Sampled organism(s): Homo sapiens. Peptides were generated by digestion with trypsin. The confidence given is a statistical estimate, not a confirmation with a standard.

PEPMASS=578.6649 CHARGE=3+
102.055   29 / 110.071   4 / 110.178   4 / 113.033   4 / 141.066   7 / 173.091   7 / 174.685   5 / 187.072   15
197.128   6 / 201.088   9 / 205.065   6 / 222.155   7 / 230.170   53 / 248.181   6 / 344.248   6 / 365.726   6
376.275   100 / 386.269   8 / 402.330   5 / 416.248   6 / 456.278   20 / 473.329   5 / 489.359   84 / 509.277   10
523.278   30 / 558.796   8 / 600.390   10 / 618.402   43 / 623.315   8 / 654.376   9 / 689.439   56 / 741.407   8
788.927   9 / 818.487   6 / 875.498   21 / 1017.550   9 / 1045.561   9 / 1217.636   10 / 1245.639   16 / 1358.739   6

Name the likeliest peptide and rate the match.
[TMT6plex]-RSPTSTGEAELK[TMT6plex], 99%

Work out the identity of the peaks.
376.275 -> y1, 489.359 -> y2, 689.439 -> y4, 230.170 -> cleaved tag, 618.402 -> y3, 523.278 -> b8^2, 102.055 -> E immonium, 875.498 -> y6, 456.278 -> b2-17, 1245.639 -> b10, 187.072 -> internal GE, 1217.636 -> a10, 600.390 -> y3-18, 654.376 -> b4-17, 201.088 -> internal EA, 558.796 -> b9^2, 386.269 -> b1, 623.315 -> b10^2, 741.407 -> b5-17, 173.091 -> internal EA-28, 818.487 -> y5

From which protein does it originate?
MAP/microtubule affinity-regulating kinase 4 (MARK4, Q96L34), residues 437 to 448.